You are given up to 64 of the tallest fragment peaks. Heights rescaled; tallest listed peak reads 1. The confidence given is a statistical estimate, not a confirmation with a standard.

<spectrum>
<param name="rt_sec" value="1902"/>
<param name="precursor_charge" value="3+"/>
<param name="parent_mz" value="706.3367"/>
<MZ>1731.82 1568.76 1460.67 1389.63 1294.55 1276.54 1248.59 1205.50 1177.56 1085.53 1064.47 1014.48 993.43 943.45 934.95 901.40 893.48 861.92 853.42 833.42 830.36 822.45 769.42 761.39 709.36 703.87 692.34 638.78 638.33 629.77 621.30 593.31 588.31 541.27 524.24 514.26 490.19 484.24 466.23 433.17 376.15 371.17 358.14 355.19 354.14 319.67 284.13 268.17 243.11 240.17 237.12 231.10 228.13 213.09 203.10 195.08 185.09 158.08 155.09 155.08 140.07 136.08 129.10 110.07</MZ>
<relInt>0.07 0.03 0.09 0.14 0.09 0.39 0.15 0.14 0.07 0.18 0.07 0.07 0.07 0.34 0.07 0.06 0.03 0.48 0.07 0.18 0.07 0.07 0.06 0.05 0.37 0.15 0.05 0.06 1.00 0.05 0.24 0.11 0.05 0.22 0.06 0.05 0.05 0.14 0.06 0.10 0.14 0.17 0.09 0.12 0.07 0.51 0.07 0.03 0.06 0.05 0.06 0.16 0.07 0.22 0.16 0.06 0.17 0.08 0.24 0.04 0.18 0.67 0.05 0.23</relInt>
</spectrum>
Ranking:
1. ETYGGSDLREDAIAPGISEH: 60%
2. anything else: 40%
What each peak is: 136.08 imm(Y), 1276.54 b12-H2O, 621.30 y6-H2O, 110.07 imm(H), 213.09 b2-H2O, 203.10 a2, 231.10 b2, 1205.50 b11-H2O, 376.15 b3-H2O, 1389.63 b13-H2O, 433.17 b4-H2O, 1460.67 b14-H2O, 1294.55 b12, 354.14 y3-H2O, 853.42 y17-H2O++, 934.95 y18-H2O++, 524.24 y5-H2O, 638.78 b12-H2O++, 692.34 y7-H2O, 490.19 b5-H2O, 514.26 DLRE internal, 268.17 PGI internal

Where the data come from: Sample species: Homo sapiens. These are HCD spectra.